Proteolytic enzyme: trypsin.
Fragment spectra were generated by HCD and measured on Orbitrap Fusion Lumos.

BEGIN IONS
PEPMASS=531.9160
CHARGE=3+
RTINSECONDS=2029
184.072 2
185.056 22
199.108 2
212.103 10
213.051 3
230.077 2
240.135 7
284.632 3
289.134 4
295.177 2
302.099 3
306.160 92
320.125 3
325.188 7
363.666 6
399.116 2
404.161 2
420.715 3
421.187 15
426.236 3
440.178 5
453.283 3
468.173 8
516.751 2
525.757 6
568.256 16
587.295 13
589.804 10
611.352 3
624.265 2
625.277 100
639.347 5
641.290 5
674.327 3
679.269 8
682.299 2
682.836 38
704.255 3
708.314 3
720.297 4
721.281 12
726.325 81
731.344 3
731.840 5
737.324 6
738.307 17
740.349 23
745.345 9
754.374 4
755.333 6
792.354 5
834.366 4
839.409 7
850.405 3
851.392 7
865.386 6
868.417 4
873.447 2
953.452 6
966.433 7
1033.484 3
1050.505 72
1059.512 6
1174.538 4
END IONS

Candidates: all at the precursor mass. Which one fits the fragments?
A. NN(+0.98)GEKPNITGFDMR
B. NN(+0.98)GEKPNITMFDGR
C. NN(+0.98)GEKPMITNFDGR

Choose A, NN(+0.98)GEKPNITGFDMR.

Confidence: very strong
Assigned peaks: int. PN = 212.103; b2-17 = 213.051; b2 = 230.077; y4^2+ = 284.632; y2-17 = 289.134; int. N(+0.98)GE = 302.099; y2 = 306.160; int. GFD = 320.125; int. PNI = 325.188; y6^2+ = 363.666; b4-17 = 399.116; y3-17 = 404.161; y3 = 421.187; int. PNIT = 426.236; int. KPNI = 453.283; y9-18^2+ = 516.751; y9^2+ = 525.757; y4 = 568.256; y10^2+ = 589.804; b6-17 = 624.265; y5 = 625.277; b6 = 641.290; y12-17^2+ = 674.327; y12^2+ = 682.836; y6-18 = 708.314; y6 = 726.325; y13-18^2+ = 731.344; y13-17^2+ = 731.840; b7-18 = 737.324; b7-17 = 738.307; y13^2+ = 740.349; b7 = 755.333; y7 = 839.409; b8-18 = 850.405; b8-17 = 851.392; b8 = 868.417; y8 = 953.452; y9-17 = 1033.484; y9 = 1050.505